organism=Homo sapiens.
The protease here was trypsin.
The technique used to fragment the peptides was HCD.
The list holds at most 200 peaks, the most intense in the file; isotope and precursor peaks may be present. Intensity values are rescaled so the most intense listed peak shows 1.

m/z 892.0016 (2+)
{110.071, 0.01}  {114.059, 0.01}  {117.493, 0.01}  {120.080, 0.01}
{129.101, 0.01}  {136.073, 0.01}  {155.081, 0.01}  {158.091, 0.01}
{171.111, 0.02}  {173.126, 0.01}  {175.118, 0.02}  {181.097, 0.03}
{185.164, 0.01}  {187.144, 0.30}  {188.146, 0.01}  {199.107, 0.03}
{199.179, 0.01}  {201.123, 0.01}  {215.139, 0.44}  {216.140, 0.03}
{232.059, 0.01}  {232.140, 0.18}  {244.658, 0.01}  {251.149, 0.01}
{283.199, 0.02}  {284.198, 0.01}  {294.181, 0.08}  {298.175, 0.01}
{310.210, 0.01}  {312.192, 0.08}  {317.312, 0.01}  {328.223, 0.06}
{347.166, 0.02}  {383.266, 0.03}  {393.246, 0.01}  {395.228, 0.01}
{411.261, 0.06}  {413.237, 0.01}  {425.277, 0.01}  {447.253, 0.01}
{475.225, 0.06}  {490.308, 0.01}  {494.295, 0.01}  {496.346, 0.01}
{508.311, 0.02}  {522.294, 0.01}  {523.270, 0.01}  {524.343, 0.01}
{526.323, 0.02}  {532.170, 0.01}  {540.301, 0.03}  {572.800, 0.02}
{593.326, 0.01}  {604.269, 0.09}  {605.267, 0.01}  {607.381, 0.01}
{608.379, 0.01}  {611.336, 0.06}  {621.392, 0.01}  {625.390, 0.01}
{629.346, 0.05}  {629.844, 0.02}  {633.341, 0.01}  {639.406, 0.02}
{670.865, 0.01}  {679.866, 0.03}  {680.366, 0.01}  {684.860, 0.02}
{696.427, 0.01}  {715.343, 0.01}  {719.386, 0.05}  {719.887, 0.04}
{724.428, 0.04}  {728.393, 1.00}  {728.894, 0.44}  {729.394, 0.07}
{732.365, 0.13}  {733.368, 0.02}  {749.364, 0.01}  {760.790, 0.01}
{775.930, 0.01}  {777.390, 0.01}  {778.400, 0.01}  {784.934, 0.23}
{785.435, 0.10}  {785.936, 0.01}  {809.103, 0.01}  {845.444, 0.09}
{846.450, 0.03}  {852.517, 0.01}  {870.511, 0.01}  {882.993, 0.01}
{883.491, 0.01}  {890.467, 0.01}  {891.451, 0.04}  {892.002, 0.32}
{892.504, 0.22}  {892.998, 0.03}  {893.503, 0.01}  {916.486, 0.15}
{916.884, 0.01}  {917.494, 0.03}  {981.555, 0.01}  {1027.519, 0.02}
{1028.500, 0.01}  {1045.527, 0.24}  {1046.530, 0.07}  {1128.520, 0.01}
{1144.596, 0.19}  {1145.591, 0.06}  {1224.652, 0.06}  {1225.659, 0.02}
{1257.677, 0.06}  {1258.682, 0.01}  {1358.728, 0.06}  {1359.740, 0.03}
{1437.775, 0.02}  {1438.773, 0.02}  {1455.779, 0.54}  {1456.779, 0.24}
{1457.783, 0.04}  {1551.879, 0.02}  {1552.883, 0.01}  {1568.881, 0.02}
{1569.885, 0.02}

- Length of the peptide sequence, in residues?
  16 residues long.

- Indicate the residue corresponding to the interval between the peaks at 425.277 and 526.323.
  The distance between the peaks is 101.046, which fits the residue mass of threonine (T), 101.048.

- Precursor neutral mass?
  1781.989 Da, found by subtracting 1.00728 from the m/z and multiplying the difference by 2.

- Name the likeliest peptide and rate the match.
  TIIPTLVEAIKEQDGR
Assignment confidence: firm

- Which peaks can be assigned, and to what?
  y1-NH3 158.091, PT-CO internal 171.111, y1 175.118, PT-H2O internal 181.097, a2 187.144, a2 M+1 188.146, PT internal 199.107, b2 215.139, y2 232.140, IPT-H2O internal 294.181, b3-H2O 310.210, IPT internal 312.192, b3 328.223, y3 347.166, PTLV internal 411.261, LVEA internal 413.237, b4 425.277, y4 475.225, b5-H2O 508.311, y9^2+ 523.270, b5 526.323, PTLVE internal 540.301, y10^2+ 572.800, y5 604.269, y5 M+1 605.267, PTLVEA internal 611.336, b6-H2O 621.392, y11^2+ 629.346, y11^2+ M+1 629.844, b6 639.406, y12-H2O^2+ 670.865, y12^2+ 679.866, y12^2+ M+1 680.366, y6-NH3 715.343, y13-H2O^2+ 719.386, y13-H2O^2+ M+1 719.887, y13^2+ 728.393, y13^2+ M+1 728.894, y13^2+ M+2 729.394, y6 732.365, y6 M+1 733.368, y14-H2O^2+ 775.930, y14^2+ 784.934, y14^2+ M+1 785.435, y14^2+ M+2 785.936, y7 845.444, y7 M+1 846.450, p-H2O^2+ 882.993, p-H2O^2+ M+1 883.491, p^2+ 892.002, p^2+ M+1 892.504, p^2+ M+2 892.998, p^2+ M+3 893.503, y8 916.486, y8 M+1 917.494, y9-H2O 1027.519, y9-NH3 1028.500, y9 1045.527, y9 M+1 1046.530, y10 1144.596, y10 M+1 1145.591, y11 1257.677, y11 M+1 1258.682, y12 1358.728, y12 M+1 1359.740, y13-H2O 1437.775, y13-H2O M+1 1438.773, y13 1455.779, y13 M+1 1456.779, y13 M+2 1457.783, b14 1551.879, b14 M+1 1552.883, y14 1568.881, y14 M+1 1569.885